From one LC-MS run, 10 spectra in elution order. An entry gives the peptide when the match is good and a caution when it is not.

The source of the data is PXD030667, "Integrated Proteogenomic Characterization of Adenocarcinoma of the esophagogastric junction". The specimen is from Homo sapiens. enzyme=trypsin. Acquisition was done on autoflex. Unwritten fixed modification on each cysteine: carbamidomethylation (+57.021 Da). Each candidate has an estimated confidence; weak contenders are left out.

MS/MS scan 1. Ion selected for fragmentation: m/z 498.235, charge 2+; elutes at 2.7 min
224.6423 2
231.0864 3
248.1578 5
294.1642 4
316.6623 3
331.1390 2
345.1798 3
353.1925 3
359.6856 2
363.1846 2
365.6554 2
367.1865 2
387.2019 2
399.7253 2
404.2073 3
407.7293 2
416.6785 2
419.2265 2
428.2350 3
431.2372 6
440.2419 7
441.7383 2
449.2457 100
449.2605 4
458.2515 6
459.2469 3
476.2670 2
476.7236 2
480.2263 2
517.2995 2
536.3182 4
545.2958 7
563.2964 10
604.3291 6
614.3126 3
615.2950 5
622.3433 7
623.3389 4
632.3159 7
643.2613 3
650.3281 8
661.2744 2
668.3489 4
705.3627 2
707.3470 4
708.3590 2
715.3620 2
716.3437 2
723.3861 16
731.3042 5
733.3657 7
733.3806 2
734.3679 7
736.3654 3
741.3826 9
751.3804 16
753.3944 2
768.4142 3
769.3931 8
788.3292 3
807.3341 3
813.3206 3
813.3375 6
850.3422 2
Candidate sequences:
  RHS[Phospho]LSSTK (65%)
  RHSLS[Phospho]STK (20%)
  RHSLSS[Phospho]TK (5%)
  RHSLSST[Phospho]K (5%)
The doubt is over which residue is modified.
Ions assigned for the leading candidate:
248.16  y(2)
294.16  b(2)
331.14  b(5)^2
363.18  b(3)-H3PO4
365.66  b(6)-H2O^2
404.21  y(4)-H2O
416.68  b(7)-NH3^2
449.25  parent-H3PO4^2
476.27  b(4)-H3PO4
517.30  y(5)-H2O
563.30  b(5)-H3PO4
604.33  y(6)-H3PO4
643.26  b(5)-H2O
650.33  b(6)-H3PO4
661.27  b(5)
741.38  y(7)-H3PO4
751.38  b(7)-H3PO4

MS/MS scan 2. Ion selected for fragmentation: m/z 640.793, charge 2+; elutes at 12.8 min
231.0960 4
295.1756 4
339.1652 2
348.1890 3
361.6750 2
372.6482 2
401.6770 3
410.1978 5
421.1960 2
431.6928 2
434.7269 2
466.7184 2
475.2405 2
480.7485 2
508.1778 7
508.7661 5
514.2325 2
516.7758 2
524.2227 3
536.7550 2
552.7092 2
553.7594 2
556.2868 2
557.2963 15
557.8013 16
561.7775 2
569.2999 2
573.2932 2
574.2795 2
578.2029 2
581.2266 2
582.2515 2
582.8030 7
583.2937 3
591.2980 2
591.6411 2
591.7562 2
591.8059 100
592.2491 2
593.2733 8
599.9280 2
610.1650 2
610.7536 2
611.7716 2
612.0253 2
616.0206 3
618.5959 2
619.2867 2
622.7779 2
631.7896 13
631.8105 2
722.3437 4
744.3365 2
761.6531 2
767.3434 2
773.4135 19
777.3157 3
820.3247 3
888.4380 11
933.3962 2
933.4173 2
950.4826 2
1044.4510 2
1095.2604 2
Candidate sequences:
  S[Phospho]PKDPSQLNSK (99%)
Ions assigned:
295.18  b(3)-H3PO4
348.19  y(3)
361.68  b(7)-H3PO4^2
410.20  b(4)-H3PO4
475.24  b(9)-H3PO4^2
508.18  b(4)
508.77  y(9)^2
524.22  b(9)^2
557.30  y(10)^2
557.80  y(10)^2 M+1
591.81  parent-H3PO4^2
631.79  parent-H2O^2
722.34  b(7)-H3PO4
773.41  y(7)
820.32  b(7)
888.44  y(8)
933.42  b(8)

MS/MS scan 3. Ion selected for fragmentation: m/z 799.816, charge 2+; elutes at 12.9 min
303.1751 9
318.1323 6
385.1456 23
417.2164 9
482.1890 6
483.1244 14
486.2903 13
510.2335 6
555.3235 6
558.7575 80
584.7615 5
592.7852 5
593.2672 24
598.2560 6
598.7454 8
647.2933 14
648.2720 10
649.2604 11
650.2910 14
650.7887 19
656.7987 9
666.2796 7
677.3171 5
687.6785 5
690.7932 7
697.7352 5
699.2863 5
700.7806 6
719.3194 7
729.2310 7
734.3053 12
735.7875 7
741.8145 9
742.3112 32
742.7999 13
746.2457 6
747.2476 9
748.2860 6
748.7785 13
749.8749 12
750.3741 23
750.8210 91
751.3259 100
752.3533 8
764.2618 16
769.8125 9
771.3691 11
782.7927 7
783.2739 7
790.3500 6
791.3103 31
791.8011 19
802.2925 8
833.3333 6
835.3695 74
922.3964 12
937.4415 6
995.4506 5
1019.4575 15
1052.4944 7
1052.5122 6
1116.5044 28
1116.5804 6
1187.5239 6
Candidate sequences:
  NSNS[Phospho]PPSPSSM[Oxidation]NQR (98%)
Ions assigned:
303.18  y(2)
385.15  b(4)-H3PO4
417.22  y(3)
483.12  b(4)
510.23  y(9)^2
558.76  y(10)^2
593.27  y(11)-H3PO4^2
650.29  y(12)-H3PO4^2
650.79  y(12)-H3PO4^2 M+1
666.28  b(7)-H3PO4
699.29  y(12)^2
742.80  y(13)^2
746.25  b(7)-H2O
747.25  b(7)-NH3
750.82  parent-H3PO4^2
751.33  parent-H3PO4^2 M+1
764.26  b(7)
771.37  y(7)-CH4SO
791.31  parent-NH3^2
835.37  y(7)
922.40  y(8)
1019.46  y(9)
1052.51  y(10)-CH4SO
1116.50  y(10)

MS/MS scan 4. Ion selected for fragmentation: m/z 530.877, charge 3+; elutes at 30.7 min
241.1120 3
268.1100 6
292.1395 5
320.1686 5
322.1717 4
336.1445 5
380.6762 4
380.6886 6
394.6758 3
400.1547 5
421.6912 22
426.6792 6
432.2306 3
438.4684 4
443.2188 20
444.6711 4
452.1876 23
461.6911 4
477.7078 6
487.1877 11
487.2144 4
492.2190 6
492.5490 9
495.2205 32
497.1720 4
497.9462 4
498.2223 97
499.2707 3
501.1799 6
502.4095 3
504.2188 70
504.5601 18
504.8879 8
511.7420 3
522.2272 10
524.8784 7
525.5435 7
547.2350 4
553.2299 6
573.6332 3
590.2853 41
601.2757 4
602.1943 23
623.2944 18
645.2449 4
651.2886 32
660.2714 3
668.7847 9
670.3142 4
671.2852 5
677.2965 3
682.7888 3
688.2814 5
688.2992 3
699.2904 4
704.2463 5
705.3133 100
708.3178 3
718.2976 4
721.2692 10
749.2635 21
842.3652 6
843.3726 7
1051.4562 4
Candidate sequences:
  RYS[Phospho]DFHDFHMR (99%)
Ions assigned:
320.17  b(2)
394.68  b(6)-H3PO4^2
421.69  y(6)^2
443.22  y(3)
452.19  b(7)-H3PO4^2
495.22  y(7)^2
498.22  parent-H3PO4^3
501.18  b(7)^2
504.22  b(4)-H3PO4
524.88  parent-H2O^3
590.29  y(4)
602.19  b(4)
651.29  b(5)-H3PO4
668.78  y(10)-H3PO4^2
688.28  y(5)-NH3
705.31  y(5)
721.27  a(5)
749.26  b(5)
842.37  y(6)

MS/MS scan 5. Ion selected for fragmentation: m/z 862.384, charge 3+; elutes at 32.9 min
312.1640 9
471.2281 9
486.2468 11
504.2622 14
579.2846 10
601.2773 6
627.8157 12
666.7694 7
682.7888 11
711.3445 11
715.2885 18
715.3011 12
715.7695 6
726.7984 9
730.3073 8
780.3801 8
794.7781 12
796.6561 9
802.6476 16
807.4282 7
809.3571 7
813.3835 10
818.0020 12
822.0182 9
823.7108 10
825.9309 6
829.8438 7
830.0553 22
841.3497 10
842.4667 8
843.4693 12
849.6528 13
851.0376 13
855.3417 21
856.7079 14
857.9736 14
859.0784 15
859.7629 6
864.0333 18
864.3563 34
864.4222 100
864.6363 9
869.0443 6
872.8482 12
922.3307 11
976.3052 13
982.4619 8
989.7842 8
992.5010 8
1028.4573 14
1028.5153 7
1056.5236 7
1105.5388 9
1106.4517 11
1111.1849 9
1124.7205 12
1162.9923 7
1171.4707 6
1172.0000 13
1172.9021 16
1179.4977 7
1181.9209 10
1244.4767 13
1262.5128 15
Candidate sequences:
  KVEEDLKADEPSSEES[Phospho]DLEIDK (65%)
  KVEEDLKADEPSS[Phospho]EESDLEIDK (15%)
  KVEEDLKADEPS[Phospho]SEESDLEIDK (10%)
The doubt is over which residue is modified.
Ions assigned for the leading candidate:
486.25  b(4)
504.26  y(4)
579.28  b(10)^2
601.28  b(5)
627.82  b(11)^2
730.31  y(13)-H3PO4^2
842.47  b(7)
856.71  parent-NH3^3
1028.52  b(9)
1106.45  y(19)-NH3^2
1179.50  y(20)^2
1244.48  y(10)

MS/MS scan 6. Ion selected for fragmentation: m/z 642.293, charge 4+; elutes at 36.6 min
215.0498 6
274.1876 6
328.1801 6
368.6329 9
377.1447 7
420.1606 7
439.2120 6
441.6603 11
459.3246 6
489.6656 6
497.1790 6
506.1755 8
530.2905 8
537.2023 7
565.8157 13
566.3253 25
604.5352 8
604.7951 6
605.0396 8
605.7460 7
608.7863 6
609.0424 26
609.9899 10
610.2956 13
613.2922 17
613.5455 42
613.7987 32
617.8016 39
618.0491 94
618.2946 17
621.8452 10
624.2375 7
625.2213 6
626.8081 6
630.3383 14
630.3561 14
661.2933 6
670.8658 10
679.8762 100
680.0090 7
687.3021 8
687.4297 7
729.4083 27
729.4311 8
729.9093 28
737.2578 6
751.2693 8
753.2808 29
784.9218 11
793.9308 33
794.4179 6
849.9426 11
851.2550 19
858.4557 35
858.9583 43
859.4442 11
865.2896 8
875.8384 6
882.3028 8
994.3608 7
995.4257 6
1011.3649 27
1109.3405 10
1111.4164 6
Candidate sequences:
  DHS[Phospho]SQSEEEVVEGEKEVEALKK (55%)
  DHSS[Phospho]QSEEEVVEGEKEVEALKK (35%)
  DHSSQS[Phospho]EEEVVEGEKEVEALKK (5%)
The doubt is over which residue is modified.
Ions assigned for the leading candidate:
377.14  b(7)-H3PO4^2
441.66  b(8)-H3PO4^2
459.32  y(4)
506.18  b(9)-H3PO4^2
537.20  b(5)-H3PO4
565.82  y(10)^2
617.80  parent-H3PO4^4
618.05  parent-H3PO4^4 M+1
618.29  parent-H3PO4^4 M+2
624.24  b(6)-H3PO4
630.34  y(11)^2
670.87  y(12)-H2O^2
679.88  y(12)^2
687.43  y(6)
729.41  y(13)^2
729.91  y(13)^2 M+1
753.28  b(7)-H3PO4
784.92  y(14)-H2O^2
793.93  y(14)^2
849.94  y(15)-NH3^2
851.26  b(7)
858.46  y(15)^2
858.96  y(15)^2 M+1
875.84  b(15)^2
882.30  b(8)-H3PO4
1011.36  b(9)-H3PO4
1109.34  b(9)

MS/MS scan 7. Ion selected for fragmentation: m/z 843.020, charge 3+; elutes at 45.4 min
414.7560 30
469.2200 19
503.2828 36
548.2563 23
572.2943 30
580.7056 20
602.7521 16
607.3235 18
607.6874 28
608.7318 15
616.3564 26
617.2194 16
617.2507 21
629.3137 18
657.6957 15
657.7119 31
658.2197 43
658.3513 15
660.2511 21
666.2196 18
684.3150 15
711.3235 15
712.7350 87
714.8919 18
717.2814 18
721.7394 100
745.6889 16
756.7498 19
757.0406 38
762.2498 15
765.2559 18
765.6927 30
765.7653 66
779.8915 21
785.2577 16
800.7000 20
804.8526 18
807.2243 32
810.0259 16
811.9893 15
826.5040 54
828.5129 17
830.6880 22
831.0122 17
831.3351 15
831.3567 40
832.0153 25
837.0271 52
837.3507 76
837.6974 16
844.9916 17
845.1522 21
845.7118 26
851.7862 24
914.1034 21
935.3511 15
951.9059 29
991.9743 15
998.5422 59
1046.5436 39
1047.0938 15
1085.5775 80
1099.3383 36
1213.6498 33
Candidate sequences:
  HGSGADS[Phospho]DYENTQSGDPLLGLEGK (35%)
  HGS[Phospho]GADSDYENTQSGDPLLGLEGK (35%)
  HGSGADSDY[Phospho]ENTQSGDPLLGLEGK (15%)
The doubt is over which residue is modified.
Ions assigned for the leading candidate:
503.28  y(5)
607.32  y(12)^2
608.73  b(12)-H3PO4^2
616.36  y(6)
657.71  b(12)^2
658.22  b(12)^2 M+1
712.74  b(13)-H2O^2
721.74  b(13)^2
756.75  b(14)-NH3^2
765.26  b(14)^2
785.26  b(15)-NH3^2
807.22  b(8)
826.50  y(8)
837.03  parent-H2O^3
837.35  parent-NH3^3
998.54  y(10)
1085.58  y(11)
1099.34  b(10)
1213.65  y(12)

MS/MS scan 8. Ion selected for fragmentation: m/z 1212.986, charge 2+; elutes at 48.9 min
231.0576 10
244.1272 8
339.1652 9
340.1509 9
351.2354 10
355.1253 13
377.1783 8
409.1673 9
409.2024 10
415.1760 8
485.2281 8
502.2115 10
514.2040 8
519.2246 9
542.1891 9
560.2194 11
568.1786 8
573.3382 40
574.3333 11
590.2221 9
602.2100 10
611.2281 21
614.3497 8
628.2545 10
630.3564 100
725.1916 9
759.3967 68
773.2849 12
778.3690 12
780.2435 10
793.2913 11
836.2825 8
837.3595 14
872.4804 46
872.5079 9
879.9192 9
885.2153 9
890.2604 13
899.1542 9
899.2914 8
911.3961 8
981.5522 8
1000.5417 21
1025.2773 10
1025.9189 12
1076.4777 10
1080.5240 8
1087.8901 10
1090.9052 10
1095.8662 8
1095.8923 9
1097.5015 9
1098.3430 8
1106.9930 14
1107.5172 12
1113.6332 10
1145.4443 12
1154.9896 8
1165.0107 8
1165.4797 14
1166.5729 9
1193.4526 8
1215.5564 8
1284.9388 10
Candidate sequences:
  ELDDSSSES[Phospho]S[Phospho]DLQLEGPSTLR (20%)
  ELDDSSS[Phospho]ESS[Phospho]DLQLEGPSTLR (20%)
  ELDDSS[Phospho]SESS[Phospho]DLQLEGPSTLR (20%)
  ELDDSS[Phospho]SES[Phospho]SDLQLEGPSTLR (10%)
The doubt is over which residue is modified.
Ions assigned for the leading candidate:
340.15  b(3)-H2O
560.22  b(5)
573.34  y(5)
630.36  y(6)
759.40  y(7)
872.48  y(8)
1000.54  y(9)
1113.63  y(10)

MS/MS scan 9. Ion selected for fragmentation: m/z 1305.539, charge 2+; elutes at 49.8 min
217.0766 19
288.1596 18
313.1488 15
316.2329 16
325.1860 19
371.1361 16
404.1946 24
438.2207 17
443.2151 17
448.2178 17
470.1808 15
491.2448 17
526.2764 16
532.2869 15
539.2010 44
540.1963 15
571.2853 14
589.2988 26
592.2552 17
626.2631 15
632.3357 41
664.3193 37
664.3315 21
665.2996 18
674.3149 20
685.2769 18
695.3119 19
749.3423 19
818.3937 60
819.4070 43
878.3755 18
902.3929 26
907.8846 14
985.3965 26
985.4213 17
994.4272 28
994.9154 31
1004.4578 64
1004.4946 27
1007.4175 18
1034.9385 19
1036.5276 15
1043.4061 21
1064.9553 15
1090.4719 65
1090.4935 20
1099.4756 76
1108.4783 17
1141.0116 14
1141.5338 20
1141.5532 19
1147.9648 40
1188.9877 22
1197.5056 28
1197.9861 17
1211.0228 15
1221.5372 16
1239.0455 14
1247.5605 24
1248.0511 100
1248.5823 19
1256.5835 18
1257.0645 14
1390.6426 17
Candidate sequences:
  TDVPLSS[Phospho]AEEAECHWADTELNR (50%)
  TDVPLS[Phospho]SAEEAECHWADTELNR (40%)
The doubt is over which residue is modified.
Ions assigned for the leading candidate:
288.16  a(3)
632.34  y(5)
818.39  y(7)
1004.49  y(8)
1141.53  y(9)
1147.96  y(19)^2
1188.99  y(20)-NH3^2
1197.51  y(20)^2

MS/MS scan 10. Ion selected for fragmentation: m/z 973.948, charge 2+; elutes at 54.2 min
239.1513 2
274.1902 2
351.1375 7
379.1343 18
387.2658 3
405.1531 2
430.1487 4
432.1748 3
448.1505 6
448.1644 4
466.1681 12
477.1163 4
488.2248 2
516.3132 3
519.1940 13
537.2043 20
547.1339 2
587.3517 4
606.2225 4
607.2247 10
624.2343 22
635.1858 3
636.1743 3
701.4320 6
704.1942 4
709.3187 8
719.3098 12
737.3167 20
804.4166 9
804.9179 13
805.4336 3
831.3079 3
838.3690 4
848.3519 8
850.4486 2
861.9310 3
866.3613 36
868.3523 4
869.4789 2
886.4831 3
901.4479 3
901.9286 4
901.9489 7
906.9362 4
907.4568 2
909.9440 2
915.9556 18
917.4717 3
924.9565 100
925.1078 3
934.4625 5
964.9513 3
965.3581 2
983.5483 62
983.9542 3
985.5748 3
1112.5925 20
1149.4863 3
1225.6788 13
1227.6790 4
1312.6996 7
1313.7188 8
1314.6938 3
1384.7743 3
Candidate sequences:
  GS[Phospho]DHSASLEPGELAELVR (98%)
Ions assigned:
274.19  y(2)
379.13  b(4)-H3PO4
387.27  y(3)
466.17  b(5)-H3PO4
477.12  b(4)
516.31  y(4)
537.20  b(6)-H3PO4
587.35  y(5)
624.23  b(12)^2
635.19  b(6)
704.19  b(7)-H2O
737.32  b(8)-H3PO4
804.42  y(15)^2
804.92  y(15)^2 M+1
861.93  y(16)^2
866.36  b(9)-H3PO4
869.48  y(8)-NH3
886.48  y(8)
924.96  parent-H3PO4^2
964.95  parent-H2O^2
983.55  y(9)
1112.59  y(10)
1149.49  b(12)-H3PO4
1225.68  y(11)
1312.70  y(12)